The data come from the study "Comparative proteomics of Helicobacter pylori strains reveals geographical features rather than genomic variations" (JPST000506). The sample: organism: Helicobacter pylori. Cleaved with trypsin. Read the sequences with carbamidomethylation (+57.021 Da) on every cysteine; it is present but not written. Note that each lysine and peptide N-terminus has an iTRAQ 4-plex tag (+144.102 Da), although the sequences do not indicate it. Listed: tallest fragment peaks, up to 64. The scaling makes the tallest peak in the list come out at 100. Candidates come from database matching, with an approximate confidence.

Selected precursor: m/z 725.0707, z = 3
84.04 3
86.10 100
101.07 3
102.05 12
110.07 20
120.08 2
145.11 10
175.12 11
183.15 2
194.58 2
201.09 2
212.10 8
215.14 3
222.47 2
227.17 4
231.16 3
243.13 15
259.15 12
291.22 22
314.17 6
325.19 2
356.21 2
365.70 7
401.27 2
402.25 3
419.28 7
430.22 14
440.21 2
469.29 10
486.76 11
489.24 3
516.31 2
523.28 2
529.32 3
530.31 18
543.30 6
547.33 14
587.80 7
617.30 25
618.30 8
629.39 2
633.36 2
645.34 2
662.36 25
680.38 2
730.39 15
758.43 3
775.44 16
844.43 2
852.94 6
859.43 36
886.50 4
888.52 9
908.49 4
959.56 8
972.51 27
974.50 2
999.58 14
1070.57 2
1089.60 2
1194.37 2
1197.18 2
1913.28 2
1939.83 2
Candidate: TNEQIELLEALLDQQK, very high
Mods: only the fixed ones
Chemical formula: C89[13C]6H161N23[15N]2O32
Mass error: +1.0 ppm
Intensity explained: 66%
Bonds covered: 12 of 15
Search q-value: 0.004
Measured neutral mass: 2172.190 Da
Order not fixed by the main ion series: T1-E3, L8-E9
Peaks accounted for: y1 (291.22); y2 (419.28); y3 (547.33); y4 (662.36); y5 (775.44); y6 (888.52); y7 (959.56); b3 (489.24); b4 (617.30); b5 (730.39); b6 (859.43); b7 (972.51); y2-NH3 (402.25); y3-H2O (529.32); y3-NH3 (530.31); y4-NH3 (645.34); y5-NH3 (758.43); internal-EA (201.09); internal-IE-CO (215.14); internal-LL (227.17); internal-IE (243.13); internal-LEA (314.17); Imm-E-H2O (84.04); Imm-L/I (86.10); Imm-Q (101.07); Imm-E (102.05)